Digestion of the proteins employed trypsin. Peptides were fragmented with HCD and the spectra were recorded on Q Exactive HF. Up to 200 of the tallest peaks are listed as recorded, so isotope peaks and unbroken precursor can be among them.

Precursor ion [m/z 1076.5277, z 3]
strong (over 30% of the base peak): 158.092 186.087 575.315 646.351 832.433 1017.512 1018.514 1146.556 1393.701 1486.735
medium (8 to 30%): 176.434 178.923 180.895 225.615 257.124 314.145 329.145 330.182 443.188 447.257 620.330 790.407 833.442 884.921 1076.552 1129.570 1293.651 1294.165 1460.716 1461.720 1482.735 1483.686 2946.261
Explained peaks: y4 = 447.257 | y6 = 575.315 | y7 = 646.351 | y8 = 832.433 | y10 = 1017.512 | y11 = 1146.556 | y14 = 1460.716 | y21^2 = 1129.570 | y24^2 = 1293.651 | b2 = 186.087 | b3 = 257.124 | b4 = 314.145 | b5 = 443.188 | b14 = 1482.735 | a2 = 158.092 | int(EAQ) = 329.145 | y8 M+1 = 833.442 | y10 M+1 = 1018.514 | y14 M+1 = 1461.720
Best candidate: NAAGEAQSQINRLEGDINSLEGQWAGATQAK, 0.90
Modified residues: none; Theoretical neutral mass: 3226.5603 Da; Precursor mass error: +0.3 ppm; Cleavages seen: 14 of 30; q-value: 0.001; Measured neutral mass: 3226.561 Da; Stretches of unproven order: N1-A2, A6-Q7, S8-I10, N11-E14, G15-I17, N18-L20, G22-Q23, G26-A27, T28-K31